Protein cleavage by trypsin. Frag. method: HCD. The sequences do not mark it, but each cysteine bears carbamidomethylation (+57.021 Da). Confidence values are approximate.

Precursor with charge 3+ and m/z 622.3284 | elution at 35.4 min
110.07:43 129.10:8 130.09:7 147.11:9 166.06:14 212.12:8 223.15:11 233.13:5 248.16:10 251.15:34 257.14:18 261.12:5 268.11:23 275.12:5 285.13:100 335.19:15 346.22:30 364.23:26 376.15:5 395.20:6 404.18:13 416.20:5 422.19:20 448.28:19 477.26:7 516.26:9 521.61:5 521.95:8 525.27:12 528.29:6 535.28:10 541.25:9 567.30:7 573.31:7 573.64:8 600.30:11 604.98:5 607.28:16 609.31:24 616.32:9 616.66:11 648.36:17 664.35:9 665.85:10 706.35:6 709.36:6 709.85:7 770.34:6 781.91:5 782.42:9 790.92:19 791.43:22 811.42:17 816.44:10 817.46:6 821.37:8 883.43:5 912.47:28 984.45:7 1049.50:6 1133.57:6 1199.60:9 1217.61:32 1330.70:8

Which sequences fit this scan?
FHHLIPAHTFTN[+0.9840]ISTK
Assignment confidence: near certain, 99%
Next best: none

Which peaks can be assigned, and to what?
147.11 = y1, 248.16 = y2, 335.19 = y3, 448.28 = y4, 664.35 = y6, 811.42 = y7, 912.47 = y8, 525.27 = y9 2+, 1217.61 = y11, 609.31 = y11 2+, 1330.70 = y12, 665.85 = y12 2+, 790.92 = y14 2+, 573.31 = y15 3+, 285.13 = b2, 422.19 = b3, 535.28 = b4, 648.36 = b5, 816.44 = b7, 477.26 = b8 2+, 129.10 = y1-H2O, 130.09 = y1-NH3, 516.26 = y9-H2O 2+, 1199.60 = y11-H2O, 600.30 = y11-H2O 2+, 781.91 = y14-H2O 2+, 782.42 = y14-NH3 2+, 404.18 = b3-H2O, 257.14 = a2, 616.32 = parent-H2O 3+, 223.15 = int. HL-CO, 251.15 = int. HL, 275.12 = int. HH, 364.23 = int. HLI, 110.07 = Imm-H, 573.64 = y15 3+ isotope, 616.66 = parent-H2O 3+ isotope, 791.43 = y14 2+ isotope